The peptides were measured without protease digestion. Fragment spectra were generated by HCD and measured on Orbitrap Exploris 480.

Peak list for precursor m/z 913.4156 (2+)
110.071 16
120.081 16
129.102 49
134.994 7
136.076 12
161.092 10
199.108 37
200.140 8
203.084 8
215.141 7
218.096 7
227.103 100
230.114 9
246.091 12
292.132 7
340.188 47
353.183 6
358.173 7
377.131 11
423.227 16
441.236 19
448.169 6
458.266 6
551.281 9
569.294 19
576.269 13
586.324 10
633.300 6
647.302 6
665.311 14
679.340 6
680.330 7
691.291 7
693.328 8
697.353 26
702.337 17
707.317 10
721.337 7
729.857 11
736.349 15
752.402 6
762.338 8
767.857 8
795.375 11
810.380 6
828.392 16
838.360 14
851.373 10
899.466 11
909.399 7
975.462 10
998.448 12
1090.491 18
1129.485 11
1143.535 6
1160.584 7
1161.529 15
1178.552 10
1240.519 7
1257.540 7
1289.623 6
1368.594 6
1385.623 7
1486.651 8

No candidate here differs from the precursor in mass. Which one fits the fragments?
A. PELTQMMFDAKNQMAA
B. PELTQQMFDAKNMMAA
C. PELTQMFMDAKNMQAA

Best fit: B

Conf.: very high, 99%
Peak annotations:
ion	m/z
y2	161.09
y3	292.13
y6	665.31
y7	736.35
y8	851.37
y9	998.45
y10	1129.49
y11	1257.54
y13	1486.65
b2	227.10
b3	340.19
b4	441.24
b5	569.29
b6	697.35
b7	828.39
b8	975.46
b9	1090.49
b10	1161.53
b11	1289.62
b12^2	702.34
b13^2	767.86
y11-NH3	1240.52
b4-H2O	423.23
b5-H2O	551.28
b6-H2O	679.34
b6-NH3	680.33
b7-H2O	810.38
b12-H2O^2	693.33
a2	199.11
internal-AK	200.14
internal-MA	203.08
internal-LT	215.14
internal-NM-CO	218.10
internal-TQ	230.11
internal-NM	246.09
internal-TQQ	358.17
internal-NMM	377.13
internal-NMMA	448.17
imm(F)	120.08